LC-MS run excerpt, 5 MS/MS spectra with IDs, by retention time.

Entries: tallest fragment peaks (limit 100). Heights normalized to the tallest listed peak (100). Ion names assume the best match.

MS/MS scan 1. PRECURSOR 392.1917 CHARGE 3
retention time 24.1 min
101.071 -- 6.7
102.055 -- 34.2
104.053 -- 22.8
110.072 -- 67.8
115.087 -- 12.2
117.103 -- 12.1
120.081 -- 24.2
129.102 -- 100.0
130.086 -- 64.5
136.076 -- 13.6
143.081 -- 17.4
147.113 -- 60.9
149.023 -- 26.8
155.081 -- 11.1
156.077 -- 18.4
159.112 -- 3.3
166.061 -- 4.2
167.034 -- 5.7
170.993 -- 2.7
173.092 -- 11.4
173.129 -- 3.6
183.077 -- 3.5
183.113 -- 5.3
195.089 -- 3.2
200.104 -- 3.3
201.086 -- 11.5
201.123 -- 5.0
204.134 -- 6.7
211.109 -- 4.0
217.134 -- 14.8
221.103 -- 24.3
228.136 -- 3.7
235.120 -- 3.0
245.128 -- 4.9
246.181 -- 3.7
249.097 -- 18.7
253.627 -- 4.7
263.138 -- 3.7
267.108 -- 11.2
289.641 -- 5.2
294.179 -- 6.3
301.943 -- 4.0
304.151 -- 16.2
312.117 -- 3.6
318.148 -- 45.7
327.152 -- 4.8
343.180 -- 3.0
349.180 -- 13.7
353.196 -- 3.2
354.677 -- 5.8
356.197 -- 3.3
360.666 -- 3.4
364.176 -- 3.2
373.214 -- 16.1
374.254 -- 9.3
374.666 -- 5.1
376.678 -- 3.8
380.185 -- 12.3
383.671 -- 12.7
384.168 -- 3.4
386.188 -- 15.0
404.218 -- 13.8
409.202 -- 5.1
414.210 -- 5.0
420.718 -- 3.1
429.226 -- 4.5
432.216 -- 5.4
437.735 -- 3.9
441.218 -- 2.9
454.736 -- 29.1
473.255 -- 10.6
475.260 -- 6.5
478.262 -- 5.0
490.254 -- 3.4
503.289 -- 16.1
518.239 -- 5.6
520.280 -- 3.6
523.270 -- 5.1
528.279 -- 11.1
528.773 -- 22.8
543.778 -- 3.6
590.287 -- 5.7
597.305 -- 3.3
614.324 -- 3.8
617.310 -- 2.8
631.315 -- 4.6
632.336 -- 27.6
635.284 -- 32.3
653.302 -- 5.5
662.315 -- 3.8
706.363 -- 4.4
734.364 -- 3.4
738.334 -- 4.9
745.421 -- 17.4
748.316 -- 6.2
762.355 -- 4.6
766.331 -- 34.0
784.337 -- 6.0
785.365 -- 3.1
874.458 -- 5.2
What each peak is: 147.113: y1 +K; 294.179: y2 +F; 404.218: y6 2+; 454.736: y7 2+ +T; 523.270: y8 2+ +H; 349.180: y8 3+; 267.108: b2 +EH; 653.302: b5 +TRE; 327.152: b5 2+; 784.337: b6 +M; 129.102: y1-H2O; 130.086: y1-NH3; 249.097: b2-H2O; 253.627: b4-H2O 2+; 635.284: b5-H2O; 318.148: b5-H2O 2+; 766.331: b6-H2O; 383.671: b6-H2O 2+; 102.055: a1; 386.188: precursor-H2O 3+; 217.134: internal PF-CO; 245.128: internal PF; 518.239: internal TREM; 104.053: imm. M; 110.072: imm. H; 120.081: imm. F
Leading candidate: EHTREMPFK (90%)
Probable second peptide in the scan: VQAELEEARK (3+, m/z 391.55): 228.136: b2; 503.289: y4; 632.336: y5; 745.421: y6; 874.458: y7

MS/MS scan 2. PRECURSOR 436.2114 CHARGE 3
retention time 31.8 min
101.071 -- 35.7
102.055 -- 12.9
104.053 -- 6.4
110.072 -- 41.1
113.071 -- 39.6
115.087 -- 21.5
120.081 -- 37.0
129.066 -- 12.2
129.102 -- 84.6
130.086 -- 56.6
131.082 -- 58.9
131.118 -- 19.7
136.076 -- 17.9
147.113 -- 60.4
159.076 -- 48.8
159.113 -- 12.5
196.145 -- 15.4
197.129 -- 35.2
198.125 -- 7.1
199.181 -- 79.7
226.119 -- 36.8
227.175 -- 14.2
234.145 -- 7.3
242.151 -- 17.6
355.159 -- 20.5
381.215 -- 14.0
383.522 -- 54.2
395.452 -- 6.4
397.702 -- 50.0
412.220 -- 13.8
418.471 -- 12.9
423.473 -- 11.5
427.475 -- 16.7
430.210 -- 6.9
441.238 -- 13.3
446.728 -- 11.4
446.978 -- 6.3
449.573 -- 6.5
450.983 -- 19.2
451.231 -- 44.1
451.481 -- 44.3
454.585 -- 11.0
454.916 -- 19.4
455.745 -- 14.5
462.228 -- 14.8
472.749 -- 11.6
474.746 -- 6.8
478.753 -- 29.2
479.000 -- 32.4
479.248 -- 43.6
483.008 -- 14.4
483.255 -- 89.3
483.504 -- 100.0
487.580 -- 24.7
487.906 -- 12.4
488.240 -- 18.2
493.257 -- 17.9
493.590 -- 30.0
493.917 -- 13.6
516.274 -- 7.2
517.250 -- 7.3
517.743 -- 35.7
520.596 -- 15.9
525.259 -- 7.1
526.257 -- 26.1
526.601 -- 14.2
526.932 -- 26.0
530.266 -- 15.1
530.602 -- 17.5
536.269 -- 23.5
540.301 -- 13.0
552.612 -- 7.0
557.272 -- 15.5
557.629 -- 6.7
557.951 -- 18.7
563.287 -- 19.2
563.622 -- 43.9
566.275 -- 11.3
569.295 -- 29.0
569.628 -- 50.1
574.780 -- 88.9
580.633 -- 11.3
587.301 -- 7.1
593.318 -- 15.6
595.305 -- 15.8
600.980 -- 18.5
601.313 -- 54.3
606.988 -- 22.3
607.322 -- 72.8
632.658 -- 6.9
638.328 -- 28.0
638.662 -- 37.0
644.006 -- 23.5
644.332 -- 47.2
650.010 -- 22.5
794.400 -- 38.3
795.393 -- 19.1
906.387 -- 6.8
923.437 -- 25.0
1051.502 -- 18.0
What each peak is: 147.113: y1 +K; 234.145: y2 +S; 381.215: y3 +F; 794.400: y7; 397.702: y7 2+; 923.437: y8 +E; 462.228: y8 2+; 1051.502: y9 +Q; 526.257: y9 2+; 574.780: y10 2+ +P; 383.522: y10 3+; 159.076: b2 +GT; 129.102: y1-H2O; 130.086: y1-NH3; 517.250: y9-H2O 2+; 517.743: y9-NH3 2+; 566.275: y10-NH3 2+; 131.082: a2; 430.210: precursor-H2O 3+; 355.159: internal PQE; 101.071: imm. Q; 102.055: imm. E; 120.081: imm. F
Leading candidate: GTPQEPRCGFSK (99%)

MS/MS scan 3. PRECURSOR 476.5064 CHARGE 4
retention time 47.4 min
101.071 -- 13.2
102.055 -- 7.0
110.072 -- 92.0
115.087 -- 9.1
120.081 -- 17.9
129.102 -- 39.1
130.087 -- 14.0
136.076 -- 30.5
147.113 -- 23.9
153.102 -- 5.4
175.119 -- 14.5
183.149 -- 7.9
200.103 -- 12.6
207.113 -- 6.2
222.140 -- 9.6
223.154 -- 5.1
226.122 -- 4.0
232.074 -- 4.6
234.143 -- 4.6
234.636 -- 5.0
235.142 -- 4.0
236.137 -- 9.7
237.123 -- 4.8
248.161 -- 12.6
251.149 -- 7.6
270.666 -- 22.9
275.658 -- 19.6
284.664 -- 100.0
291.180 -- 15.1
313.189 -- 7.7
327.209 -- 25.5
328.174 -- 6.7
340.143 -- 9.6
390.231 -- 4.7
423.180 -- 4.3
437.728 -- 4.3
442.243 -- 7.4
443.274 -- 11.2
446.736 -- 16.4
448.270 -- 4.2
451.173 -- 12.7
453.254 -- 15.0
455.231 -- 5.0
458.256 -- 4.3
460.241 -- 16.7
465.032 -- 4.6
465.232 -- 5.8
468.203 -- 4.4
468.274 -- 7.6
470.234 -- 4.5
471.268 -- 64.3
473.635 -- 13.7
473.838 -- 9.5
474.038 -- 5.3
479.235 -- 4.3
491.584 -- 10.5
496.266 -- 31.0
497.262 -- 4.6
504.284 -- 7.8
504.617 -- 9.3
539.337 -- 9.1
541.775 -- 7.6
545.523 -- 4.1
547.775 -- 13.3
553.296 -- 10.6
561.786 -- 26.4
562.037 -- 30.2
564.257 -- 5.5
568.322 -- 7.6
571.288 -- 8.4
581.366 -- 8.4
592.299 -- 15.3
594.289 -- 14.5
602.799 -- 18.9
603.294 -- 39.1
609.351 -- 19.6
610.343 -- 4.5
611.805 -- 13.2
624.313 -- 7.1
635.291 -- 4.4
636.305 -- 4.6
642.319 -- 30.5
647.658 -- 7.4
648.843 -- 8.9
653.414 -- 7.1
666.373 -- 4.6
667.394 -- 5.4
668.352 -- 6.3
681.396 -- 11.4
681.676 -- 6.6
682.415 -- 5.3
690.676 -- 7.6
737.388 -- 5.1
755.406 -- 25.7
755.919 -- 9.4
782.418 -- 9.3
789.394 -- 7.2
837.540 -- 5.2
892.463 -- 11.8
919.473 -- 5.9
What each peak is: 147.113: y1 +K; 248.161: y2 +T; 442.243: y4 +GH; 571.288: y5 +E; 642.319: y6 +A; 755.406: y7 +I; 892.463: y8 +H; 446.736: y8 2+; 496.266: y9 2+ +V; 547.775: y10 2+ +C; 611.805: y11 2+ +Q; 668.352: y12 2+ +L; 471.268: b5; 236.137: b5 2+; 568.322: b6 +P; 284.664: b6 2+; 130.087: y1-NH3; 624.313: y6-H2O; 737.388: y7-H2O; 437.728: y8-H2O 2+; 602.799: y11-H2O 2+; 603.294: y11-NH3 2+; 453.254: b5-H2O; 275.658: b6-H2O 2+; 129.102: a2; 443.274: a5; 223.154: internal HI-CO; 232.074: internal QC; 251.149: internal HI; 340.143: internal CVH; 468.203: internal QCVH; 101.071: imm. Q; 102.055: imm. E; 110.072: imm. H
Leading candidate: GVRASPLQCVHIAEGHTK (99%)

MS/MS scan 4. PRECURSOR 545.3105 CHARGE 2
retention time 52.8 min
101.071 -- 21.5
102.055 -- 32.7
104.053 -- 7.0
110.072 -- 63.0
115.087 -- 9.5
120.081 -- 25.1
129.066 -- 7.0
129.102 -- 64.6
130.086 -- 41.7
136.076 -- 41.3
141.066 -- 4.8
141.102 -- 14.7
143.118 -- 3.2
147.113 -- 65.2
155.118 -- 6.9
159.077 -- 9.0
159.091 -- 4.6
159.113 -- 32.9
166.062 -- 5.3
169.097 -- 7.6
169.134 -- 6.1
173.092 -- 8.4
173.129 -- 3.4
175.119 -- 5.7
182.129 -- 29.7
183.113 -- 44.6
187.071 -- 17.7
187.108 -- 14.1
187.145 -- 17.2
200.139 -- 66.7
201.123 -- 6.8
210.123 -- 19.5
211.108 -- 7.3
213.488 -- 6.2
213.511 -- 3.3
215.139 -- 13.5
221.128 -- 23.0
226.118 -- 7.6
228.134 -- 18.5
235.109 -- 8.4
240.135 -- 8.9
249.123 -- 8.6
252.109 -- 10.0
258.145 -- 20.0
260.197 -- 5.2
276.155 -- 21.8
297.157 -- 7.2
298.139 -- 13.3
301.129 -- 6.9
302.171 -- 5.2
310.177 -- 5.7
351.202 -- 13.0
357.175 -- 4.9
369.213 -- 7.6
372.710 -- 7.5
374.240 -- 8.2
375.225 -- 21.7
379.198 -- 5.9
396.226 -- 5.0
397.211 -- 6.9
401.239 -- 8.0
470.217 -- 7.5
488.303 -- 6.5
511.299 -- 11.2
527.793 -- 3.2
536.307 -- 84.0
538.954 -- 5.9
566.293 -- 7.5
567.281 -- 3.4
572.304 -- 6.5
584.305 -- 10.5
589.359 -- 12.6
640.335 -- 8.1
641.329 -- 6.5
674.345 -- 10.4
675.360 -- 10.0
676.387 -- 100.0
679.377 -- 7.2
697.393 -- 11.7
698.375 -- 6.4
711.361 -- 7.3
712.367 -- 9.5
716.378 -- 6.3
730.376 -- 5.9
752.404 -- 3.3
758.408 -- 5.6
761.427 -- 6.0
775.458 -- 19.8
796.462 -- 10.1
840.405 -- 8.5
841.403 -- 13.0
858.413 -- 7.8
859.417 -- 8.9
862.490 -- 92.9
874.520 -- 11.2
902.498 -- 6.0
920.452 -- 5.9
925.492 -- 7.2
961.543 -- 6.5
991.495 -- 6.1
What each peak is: 147.113: y1 +K; 276.155: y2 +E; 375.225: y3 +V; 488.303: y4 +I; 589.359: y5 +T; 676.387: y6 +S; 775.458: y7 +V; 862.490: y8 +S; 961.543: y9 +V; 228.134: b2 +QV; 129.102: y1-H2O; 130.086: y1-NH3; 258.145: y2-H2O; 210.123: b2-H2O; 211.108: b2-NH3; 297.157: b3-H2O; 298.139: b3-NH3; 396.226: b4-H2O; 397.211: b4-NH3; 584.305: b6-H2O; 697.393: b7-H2O; 698.375: b7-NH3; 796.462: b8-H2O; 925.492: b9-H2O; 101.071: a1; 200.139: a2; 536.307: precursor-H2O 2+; 159.113: internal VS-CO; 169.097: internal VS-H2O; 187.108: internal VS; 187.145: internal TI-CO; 215.139: internal TI; 302.171: internal STI; 401.239: internal VSTI; 102.055: imm. E
Leading candidate: QVSVSTIVEK (99%)

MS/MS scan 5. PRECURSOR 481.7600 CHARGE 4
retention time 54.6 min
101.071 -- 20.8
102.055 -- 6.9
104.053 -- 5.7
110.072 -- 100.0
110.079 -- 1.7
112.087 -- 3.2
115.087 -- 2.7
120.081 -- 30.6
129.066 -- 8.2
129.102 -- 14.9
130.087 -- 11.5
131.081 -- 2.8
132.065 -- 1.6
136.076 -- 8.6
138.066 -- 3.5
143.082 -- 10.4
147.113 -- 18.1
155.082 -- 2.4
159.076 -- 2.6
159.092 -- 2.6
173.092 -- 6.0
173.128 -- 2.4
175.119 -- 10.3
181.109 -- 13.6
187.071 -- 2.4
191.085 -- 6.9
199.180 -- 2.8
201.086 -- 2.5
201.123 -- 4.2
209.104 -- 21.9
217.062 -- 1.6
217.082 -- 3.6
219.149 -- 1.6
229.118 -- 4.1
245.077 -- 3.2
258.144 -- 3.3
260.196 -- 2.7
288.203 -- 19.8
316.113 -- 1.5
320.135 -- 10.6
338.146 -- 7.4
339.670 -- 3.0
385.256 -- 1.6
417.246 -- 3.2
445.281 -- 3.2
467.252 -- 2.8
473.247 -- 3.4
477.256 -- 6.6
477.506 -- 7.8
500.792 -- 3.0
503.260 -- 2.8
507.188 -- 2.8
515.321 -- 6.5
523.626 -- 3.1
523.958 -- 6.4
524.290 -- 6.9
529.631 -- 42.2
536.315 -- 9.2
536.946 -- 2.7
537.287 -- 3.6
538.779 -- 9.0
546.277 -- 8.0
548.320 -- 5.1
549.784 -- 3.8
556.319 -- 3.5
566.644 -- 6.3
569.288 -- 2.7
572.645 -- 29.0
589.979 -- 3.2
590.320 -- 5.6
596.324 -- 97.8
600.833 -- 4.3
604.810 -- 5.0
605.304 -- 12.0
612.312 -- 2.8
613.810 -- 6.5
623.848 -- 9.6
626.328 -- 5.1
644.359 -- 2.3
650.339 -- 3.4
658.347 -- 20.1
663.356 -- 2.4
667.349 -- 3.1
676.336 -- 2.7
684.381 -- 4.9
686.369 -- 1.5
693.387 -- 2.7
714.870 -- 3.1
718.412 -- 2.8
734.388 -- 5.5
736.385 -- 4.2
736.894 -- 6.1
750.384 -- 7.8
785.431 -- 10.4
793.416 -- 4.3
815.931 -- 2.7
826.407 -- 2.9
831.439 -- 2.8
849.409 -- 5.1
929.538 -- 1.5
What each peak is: 175.119: y1 +R; 288.203: y2 +L; 417.246: y3 +E; 623.848: y10 2+; 529.631: y13 3+ +PSR; 572.645: y14 3+ +E; 596.324: y15 3+ +A; 209.104: b2 +HA; 338.146: b3 +E; 339.670: b6 2+ +PSR; 538.779: b10 2+; 612.312: b11 2+ +F; 676.336: b12 2+ +Q; 503.260: b13 3+ +R; 546.277: b14 3+ +E; 556.319: y4-NH3; 684.381: y5-NH3; 537.287: y8-NH3 2+; 693.387: y11-NH3 2+; 785.431: y13-NH3 2+; 320.135: b3-H2O; 181.109: a2; 477.256: precursor-H2O 4+; 477.506: precursor-NH3 4+; 159.076: internal GE-CO; 173.092: internal AE-CO; 187.071: internal GE; 201.086: internal AE; 626.328: internal PSRVGE; 101.071: imm. Q; 102.055: imm. E; 110.072: imm. H; 112.087: imm. R-NH3; 120.081: imm. F
Leading candidate: HAEPSRVGELFQRELR (99%)

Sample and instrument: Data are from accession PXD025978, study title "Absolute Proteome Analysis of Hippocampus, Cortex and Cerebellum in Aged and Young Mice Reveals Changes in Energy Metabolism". The sample is from Mus musculus. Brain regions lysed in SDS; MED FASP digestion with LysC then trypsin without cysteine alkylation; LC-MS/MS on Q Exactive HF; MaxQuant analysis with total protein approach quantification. Conditions of this sample: strain: C57BL/10J; extract: SDS lysate, MED FASP LysC and trypsin digest. The protease used was trypsin. Fragment spectra were generated by HCD and measured on Q Exactive HF.